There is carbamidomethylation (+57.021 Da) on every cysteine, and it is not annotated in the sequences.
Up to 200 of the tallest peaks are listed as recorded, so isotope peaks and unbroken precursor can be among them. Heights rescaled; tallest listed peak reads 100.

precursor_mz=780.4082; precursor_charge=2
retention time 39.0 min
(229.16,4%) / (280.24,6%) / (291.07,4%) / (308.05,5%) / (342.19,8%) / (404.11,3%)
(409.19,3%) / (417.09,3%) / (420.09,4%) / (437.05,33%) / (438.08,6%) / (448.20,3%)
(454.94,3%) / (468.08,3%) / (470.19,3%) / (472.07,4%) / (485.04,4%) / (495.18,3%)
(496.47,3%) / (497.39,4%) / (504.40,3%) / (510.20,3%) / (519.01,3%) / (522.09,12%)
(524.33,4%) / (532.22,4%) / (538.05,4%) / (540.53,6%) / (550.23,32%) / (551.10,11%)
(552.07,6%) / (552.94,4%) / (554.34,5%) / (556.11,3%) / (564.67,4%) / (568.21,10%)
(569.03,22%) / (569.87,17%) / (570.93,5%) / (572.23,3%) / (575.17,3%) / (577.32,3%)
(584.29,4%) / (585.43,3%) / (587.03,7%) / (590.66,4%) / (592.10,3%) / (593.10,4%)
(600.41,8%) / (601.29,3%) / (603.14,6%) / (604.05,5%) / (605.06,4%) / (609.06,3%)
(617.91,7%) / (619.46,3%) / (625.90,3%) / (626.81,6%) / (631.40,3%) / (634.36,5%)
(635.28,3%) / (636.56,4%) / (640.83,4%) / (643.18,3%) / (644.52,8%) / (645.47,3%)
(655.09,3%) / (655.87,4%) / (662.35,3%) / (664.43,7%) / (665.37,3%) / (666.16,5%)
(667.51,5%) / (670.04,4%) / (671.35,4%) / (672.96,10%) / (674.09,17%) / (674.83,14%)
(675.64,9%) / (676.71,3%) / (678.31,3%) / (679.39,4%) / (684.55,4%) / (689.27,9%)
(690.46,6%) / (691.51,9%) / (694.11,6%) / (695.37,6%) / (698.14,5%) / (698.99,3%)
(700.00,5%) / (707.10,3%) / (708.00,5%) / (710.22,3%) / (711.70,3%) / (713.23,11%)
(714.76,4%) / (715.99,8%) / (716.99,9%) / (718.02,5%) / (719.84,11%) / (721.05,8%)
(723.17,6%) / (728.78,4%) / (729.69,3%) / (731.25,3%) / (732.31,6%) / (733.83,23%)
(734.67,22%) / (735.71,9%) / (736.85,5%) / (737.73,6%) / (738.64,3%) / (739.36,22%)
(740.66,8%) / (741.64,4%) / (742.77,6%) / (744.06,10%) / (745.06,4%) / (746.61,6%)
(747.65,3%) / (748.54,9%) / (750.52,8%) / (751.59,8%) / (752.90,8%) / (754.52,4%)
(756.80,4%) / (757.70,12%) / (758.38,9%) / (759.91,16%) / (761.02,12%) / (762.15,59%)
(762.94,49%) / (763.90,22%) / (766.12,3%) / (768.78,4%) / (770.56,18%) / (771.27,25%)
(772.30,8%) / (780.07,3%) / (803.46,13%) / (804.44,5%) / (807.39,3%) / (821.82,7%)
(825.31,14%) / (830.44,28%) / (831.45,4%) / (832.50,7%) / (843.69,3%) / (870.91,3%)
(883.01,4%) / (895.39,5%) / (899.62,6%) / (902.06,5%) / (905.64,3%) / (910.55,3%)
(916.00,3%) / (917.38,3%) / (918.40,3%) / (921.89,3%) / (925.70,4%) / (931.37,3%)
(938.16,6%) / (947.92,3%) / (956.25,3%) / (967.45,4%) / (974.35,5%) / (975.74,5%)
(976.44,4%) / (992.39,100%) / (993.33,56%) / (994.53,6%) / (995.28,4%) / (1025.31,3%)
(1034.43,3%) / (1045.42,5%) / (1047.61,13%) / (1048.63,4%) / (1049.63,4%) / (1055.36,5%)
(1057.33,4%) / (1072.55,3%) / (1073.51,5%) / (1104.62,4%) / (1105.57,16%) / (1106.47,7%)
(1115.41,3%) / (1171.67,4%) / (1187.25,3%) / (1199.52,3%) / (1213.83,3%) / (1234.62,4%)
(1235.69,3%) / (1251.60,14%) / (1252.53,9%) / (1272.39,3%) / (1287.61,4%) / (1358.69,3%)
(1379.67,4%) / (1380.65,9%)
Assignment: EPVEIPRPFGFQSG
Probability correct: 90%
Other contenders: none
Mods: none
Error: +15.3 ppm
Explained intensity: 27%
Bond coverage: 8 of 13
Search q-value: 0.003
From protein: Testis-specific Y-encoded-like protein 1 (TSPYL1, Q9H0U9)
Protein positions: 424-437
Stretches of unproven order: P2-V3, P8-F9, G10-F11, Q12-G14
Peak labels: 291.07: y3 +QSG | 495.18: y5 +GF | 739.36: y7 +PF | 895.39: y8 +R | 992.39: y9 +P | 1105.57: y10 +I | 1234.62: y11 +E | 715.99: y13++ +PV | 568.21: b5 | 437.05: b4-H2O | 550.23: b5-H2O | 803.46: b7-H2O | 1047.61: b9-H2O | 1104.62: b10-H2O | 1251.60: b11-H2O | 1380.65: b12-NH3 | 771.27: precursor-H2O++ | 551.10: b5-H2O isotope | 993.33: y9 isotope | 1106.47: y10 isotope | 1235.69: y11 isotope | 1252.53: b11-H2O isotope

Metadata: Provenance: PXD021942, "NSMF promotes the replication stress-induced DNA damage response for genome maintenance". In terms of species, the sample is from Homo sapiens. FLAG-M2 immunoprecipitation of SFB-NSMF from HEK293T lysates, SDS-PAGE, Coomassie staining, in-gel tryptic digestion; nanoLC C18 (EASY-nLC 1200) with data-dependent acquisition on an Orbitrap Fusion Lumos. Experimental condition: strain: HEK293T; material: cell lysate; extract: FLAG-M2 immunoprecipitation, in-gel digest. Proteins were proteolysed with trypsin. How were the spectra acquired? On Orbitrap Fusion Lumos, using CID. Expect fragment mass errors of up to 0.5 m/z.